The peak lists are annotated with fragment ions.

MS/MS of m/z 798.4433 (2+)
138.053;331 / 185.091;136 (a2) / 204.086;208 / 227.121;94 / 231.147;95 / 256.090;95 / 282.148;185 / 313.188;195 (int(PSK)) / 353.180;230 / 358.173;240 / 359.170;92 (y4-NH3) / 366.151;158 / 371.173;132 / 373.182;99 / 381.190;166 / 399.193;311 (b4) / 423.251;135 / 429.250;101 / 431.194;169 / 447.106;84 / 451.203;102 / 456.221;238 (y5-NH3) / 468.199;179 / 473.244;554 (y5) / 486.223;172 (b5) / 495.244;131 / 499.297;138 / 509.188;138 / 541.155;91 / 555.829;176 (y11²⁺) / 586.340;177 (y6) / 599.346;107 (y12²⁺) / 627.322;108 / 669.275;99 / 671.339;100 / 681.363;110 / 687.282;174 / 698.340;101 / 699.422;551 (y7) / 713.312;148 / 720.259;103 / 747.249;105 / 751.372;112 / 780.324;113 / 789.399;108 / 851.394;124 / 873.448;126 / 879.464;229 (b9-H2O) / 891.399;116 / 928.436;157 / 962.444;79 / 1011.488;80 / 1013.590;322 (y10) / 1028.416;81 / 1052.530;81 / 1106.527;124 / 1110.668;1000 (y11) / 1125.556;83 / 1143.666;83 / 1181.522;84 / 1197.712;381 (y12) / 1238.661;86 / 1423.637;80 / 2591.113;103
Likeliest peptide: [Gln->pyro-Glu]-QTSVSPSKVILPRGGS
Confidence: 90%
PTMs: cyclisation to pyroglutamate on the N-terminus; Chemical formula: C69H118N20O23; Calculated monoisotopic mass: 1594.8679 Da; Precursor error: +2.6 ppm; Backbone bonds with an ion: 6 of 15; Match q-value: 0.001; Precursor neutral mass: 1594.872 Da; Order not fixed by the main ion series: Q1-V4, S7-V9, P12-S16

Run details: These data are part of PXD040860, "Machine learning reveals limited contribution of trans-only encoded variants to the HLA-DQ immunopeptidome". The sample is from Homo sapiens. Sample conditions: run type: fraction series; strain: IHW09052; material: HLA-homozygous B lymphoblastoid cells; medium: RPMI with 15% fetal bovine serum and sodium pyruvate; extract: HLA-DQ-bound peptides (SPVL3 antibody affinity eluate); fraction: RP-HPLC fraction 19. No protease step here; the peptides were measured undigested. These spectra were measured on TripleTOF 5600.